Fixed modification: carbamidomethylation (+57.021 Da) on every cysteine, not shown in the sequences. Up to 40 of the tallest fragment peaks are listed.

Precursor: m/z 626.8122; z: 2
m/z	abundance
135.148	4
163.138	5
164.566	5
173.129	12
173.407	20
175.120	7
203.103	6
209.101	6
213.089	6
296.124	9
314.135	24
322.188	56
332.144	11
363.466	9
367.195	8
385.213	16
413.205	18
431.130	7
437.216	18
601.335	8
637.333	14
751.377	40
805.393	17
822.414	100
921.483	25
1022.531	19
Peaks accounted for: 175.120 -> y1 +R; 322.188 -> y2 +F; 437.216 -> y3 +N[+0.9840]; 637.333 -> y5 +SL; 751.377 -> y6 +N; 822.414 -> y7 +A; 921.483 -> y8 +V; 1022.531 -> y9 +T; 332.144 -> b3 +ETT; 805.393 -> y7-17; 213.089 -> b2-18; 314.135 -> b3-18; 413.205 -> b4-18; 203.103 -> a2
Call: ETTVANSLN[+0.9840]FR
Posterior probability: 0.99
PTMs: deamidation on N9 | Chemical formula: C53H85N15O20 | Calculated mass: 1251.6095 Da | Error: +0.3 ppm | Intensity explained: 77% | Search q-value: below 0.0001

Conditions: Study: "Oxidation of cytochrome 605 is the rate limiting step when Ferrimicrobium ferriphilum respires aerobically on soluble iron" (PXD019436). Species of origin: Ferrimicrobium acidiphilum DSM 19497. Sample details: strain: DSM 19497; material: cells. Proteins were digested with trypsin. Fragmentation by HCD; spectra measured on Orbitrap Fusion.